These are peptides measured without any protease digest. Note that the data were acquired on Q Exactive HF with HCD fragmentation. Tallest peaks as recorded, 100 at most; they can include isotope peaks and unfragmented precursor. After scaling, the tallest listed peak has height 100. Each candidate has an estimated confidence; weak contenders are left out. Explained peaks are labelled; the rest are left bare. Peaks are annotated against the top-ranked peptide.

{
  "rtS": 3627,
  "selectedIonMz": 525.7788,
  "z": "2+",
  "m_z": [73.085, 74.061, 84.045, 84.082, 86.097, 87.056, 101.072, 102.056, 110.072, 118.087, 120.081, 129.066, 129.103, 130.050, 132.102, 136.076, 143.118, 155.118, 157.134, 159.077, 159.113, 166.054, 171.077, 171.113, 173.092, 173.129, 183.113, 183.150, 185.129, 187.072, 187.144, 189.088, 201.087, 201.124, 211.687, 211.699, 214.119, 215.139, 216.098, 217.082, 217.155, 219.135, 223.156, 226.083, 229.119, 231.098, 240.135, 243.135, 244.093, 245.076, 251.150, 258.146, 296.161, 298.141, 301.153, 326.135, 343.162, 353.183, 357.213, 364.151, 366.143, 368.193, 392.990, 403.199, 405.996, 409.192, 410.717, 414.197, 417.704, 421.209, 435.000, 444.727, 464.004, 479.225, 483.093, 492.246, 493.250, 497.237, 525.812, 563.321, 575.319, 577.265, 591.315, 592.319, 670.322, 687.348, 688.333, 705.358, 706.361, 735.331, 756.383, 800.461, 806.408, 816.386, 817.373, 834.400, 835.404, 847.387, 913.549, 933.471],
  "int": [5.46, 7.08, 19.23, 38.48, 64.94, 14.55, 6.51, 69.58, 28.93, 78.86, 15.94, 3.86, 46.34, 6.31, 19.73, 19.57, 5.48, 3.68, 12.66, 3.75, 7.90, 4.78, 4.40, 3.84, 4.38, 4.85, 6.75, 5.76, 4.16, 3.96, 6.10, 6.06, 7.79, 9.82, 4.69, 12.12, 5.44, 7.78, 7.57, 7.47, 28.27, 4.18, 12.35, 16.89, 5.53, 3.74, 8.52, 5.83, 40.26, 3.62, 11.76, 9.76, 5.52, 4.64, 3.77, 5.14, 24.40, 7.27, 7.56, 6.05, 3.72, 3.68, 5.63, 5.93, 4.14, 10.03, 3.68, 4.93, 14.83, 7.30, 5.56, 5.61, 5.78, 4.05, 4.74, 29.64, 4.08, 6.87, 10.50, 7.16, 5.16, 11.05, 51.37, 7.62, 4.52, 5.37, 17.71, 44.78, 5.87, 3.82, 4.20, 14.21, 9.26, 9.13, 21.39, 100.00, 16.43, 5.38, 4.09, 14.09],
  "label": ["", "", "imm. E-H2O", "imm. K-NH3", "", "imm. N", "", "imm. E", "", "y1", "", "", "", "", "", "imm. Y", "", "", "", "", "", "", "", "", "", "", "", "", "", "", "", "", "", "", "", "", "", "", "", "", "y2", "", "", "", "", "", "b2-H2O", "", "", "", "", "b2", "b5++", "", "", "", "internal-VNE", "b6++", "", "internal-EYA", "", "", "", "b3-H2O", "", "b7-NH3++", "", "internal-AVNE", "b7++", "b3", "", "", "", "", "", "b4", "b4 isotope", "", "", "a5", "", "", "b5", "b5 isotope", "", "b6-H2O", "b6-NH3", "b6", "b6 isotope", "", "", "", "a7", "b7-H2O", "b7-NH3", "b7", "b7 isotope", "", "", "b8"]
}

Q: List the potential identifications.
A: KEYAVNEVV
Certainty: 99%
Close rivals: none in contention

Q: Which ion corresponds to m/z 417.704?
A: Ion: b7++. m/z: 417.704. Corresponds to the first 7 residues (KEYAVNE), charge 2+.

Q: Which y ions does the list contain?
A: y1 and y2.